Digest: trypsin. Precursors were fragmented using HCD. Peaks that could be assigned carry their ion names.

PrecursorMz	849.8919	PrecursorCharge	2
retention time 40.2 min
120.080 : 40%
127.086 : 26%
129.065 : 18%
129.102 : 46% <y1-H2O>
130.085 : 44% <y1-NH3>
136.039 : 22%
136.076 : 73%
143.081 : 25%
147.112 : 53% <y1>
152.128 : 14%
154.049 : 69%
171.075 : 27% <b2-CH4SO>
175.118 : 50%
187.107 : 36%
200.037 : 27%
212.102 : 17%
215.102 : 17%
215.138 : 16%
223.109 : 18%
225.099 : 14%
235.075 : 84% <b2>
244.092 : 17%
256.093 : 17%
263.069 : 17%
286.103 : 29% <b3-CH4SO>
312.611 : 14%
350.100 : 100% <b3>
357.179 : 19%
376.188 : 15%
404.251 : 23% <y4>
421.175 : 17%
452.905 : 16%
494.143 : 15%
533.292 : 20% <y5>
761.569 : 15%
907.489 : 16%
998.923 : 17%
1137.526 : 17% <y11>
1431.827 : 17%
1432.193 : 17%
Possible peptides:
* SM(+15.99)DVLDDSSSLESGIK (prob. 90%)
PTMs: oxidation on M2
Theoretical neutral mass: 1697.7666 Da
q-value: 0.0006
Order not fixed by the main ion series: S1-M2, V4-L5, D6-L11, S13-I15